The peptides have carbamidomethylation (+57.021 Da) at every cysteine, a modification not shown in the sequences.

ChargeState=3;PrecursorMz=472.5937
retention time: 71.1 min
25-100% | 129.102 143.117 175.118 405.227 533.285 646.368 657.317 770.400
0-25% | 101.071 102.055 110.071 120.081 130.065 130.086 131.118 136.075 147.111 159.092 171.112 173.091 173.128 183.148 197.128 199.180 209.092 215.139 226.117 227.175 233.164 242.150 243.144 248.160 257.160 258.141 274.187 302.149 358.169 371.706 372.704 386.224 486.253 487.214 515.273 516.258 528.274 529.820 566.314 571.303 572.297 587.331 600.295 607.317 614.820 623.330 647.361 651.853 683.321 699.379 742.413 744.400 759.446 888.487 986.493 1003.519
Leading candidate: AVNKDELLQMVR [99%]
Mods: none; Formula: C60H106N18O19S; Share of listed intensity explained: 63%; Backbone bonds with an ion: 10 of 11; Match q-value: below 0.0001; Source protein: Uncharacterized protein (Mp_3g15030, A0AAF6B0Y6); Position in protein: 730-741; Protein's organism: Marchantia polymorpha; Residues whose order the peaks leave open: A1-V2
Annotation: 101.071: immonium Q; 102.055: immonium E; 143.117: a2; 171.112: b2; 175.118: y1; 199.180: internal LL-CO; 227.175: internal LL; 242.150: internal LQ; 243.144: internal NK; 257.160: a3; 274.187: y2; 358.169: internal NKD; 405.227: y3; 486.253: internal KDEL; 487.214: internal NKDE; 515.273: y4-H2O; 516.258: y4-NH3; 528.274: b5; 533.285: y4; 566.314: y9++; 614.820: y10-NH3++; 623.330: y10++; 646.368: y5; 657.317: b6; 759.446: y6; 770.400: b7; 888.487: y7; 986.493: y8-NH3; 1003.519: y8

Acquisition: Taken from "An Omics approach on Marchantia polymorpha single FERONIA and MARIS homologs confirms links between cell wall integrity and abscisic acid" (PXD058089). Source species: Marchantia polymorpha. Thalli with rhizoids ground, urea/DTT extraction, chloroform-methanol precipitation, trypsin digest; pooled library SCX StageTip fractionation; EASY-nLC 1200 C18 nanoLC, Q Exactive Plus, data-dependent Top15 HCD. Recorded for this sample: run type: fraction series; material: thallus with rhizoids; pooled conditions: Tak-1, Tak-2, Mpfer-1, Mpmri-1; extract: strong cation exchange fractionation; fraction: SCX fraction 8. Enzymatic digestion was performed using trypsin. Measured on Q Exactive Plus (HCD).